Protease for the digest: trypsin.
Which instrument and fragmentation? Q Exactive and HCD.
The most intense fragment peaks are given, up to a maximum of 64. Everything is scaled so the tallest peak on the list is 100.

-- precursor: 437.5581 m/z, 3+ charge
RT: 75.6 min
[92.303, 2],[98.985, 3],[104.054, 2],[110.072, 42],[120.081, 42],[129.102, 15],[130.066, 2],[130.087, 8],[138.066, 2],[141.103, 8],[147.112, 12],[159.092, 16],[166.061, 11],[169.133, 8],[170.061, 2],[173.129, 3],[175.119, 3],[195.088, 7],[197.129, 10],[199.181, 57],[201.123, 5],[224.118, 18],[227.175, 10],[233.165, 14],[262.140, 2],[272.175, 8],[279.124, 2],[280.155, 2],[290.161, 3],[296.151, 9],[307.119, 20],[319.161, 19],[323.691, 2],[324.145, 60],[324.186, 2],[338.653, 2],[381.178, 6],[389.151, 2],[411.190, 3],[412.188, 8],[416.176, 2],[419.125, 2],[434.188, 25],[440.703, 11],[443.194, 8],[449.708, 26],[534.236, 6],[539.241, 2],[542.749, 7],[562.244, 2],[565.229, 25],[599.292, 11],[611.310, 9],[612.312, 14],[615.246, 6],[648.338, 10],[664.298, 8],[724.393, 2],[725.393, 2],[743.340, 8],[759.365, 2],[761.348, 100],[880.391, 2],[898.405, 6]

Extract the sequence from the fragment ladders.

The precursor at m/z 437.5581, charge 3+, has a neutral mass of 1309.652 Da.

The y series is read from the C-terminus and starts from water plus a proton (19.018):
y1 147.112: +128.094 = K
y2 262.140: +115.028 = D
y3 319.161: +57.021 = G
y4 434.188: +115.027 = maybe D
y5 565.229: +131.041 = M
y6 664.298: +99.069 = V
y7 761.348: +97.050 = P
y8 898.405: +137.057 = H
Remainder from the last y ion to MH+: 412.25 = a gap that this step does not resolve

Sequence with mass gaps: [gap 412.25]HPVM[gap 115.027]GDK.

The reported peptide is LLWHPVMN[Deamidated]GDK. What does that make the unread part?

LLW weighs 412.247, for the gap of 412.25.
N[Deamidated] weighs 115.027, for the gap of 115.027.
Calculated mass 1309.649 Da; observed 1309.652 Da.

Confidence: 99%
Annotation: imm. M 104.054; imm. H 110.072; y1-H2O 129.102; y1-NH3 130.087; y1 147.112; imm. W 159.092; internal-PV-CO 169.133; internal-PV 197.129; a2 199.181; b2 227.175; y2 262.140; internal-WH-CO 296.151; y3 319.161; internal-WH 324.145; b5²⁺ 324.186; y7²⁺ 381.178; y4-H2O 416.176; internal-MN[Deamidated]GD 419.125; y4 434.188; y8-H2O²⁺ 440.703; internal-PVMN[Deamidated] 443.194; y8²⁺ 449.708; y9-NH3²⁺ 534.236; y9²⁺ 542.749; y5 565.229; y10²⁺ 599.292; internal-PVMN[Deamidated]GD 615.246; y6 664.298; y7-H2O 743.340; y7 761.348; y8-H2O 880.391; y8 898.405